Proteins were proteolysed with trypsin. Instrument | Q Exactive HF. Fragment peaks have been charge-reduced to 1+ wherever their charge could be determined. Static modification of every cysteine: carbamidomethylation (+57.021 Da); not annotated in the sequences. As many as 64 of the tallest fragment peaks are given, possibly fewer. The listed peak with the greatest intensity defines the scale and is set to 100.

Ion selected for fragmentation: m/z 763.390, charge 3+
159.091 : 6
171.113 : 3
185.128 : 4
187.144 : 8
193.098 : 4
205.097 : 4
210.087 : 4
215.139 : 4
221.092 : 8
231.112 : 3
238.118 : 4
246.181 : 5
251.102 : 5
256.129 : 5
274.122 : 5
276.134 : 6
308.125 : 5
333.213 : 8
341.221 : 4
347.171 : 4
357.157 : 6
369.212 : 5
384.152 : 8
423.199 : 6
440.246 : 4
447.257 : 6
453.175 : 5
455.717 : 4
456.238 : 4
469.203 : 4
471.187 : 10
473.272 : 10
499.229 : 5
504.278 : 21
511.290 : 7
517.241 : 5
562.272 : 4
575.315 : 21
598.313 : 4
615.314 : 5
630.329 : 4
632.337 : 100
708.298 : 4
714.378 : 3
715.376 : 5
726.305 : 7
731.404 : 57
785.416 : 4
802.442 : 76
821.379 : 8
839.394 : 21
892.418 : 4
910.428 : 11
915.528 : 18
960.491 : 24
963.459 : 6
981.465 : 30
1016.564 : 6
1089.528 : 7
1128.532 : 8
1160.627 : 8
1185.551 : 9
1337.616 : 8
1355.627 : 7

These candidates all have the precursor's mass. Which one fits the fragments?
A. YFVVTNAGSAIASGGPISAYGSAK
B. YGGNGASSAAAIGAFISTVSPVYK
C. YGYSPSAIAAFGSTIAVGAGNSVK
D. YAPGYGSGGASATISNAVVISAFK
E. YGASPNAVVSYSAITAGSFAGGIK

Selected: C, YGYSPSAIAAFGSTIAVGAGNSVK.

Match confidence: 99%
Peak identities: int. AV = 171.113, int. AI = 185.128, int. TI-CO = 187.144, a2 = 193.098, int. FG = 205.097, int. TI = 215.139, b2 = 221.092, int. PSA-H2O = 238.118, y2 = 246.181, int. YS = 251.102, int. PSA = 256.129, int. AFG = 276.134, int. GYS = 308.125, y3 = 333.213, int. IAVG = 341.221, int. AAFG = 347.171, int. PSAI = 369.212, b3 = 384.152, y4 = 447.257, b4-H2O = 453.175, b4 = 471.187, y5 = 504.278, int. PSAIAA = 511.290, y6 = 575.315, y7-NH3 = 615.314, y7 = 632.337, b7-H2O = 708.298, y8-NH3 = 714.378, b7 = 726.305, y8 = 731.404, y9-NH3 = 785.416, y9 = 802.442, b8-H2O = 821.379, b8 = 839.394, b9-H2O = 892.418, b9 = 910.428, y10 = 915.528, b10-H2O = 963.459, b10 = 981.465, y11 = 1016.564, b11 = 1128.532, y13 = 1160.627, b12 = 1185.551, b14-H2O = 1355.627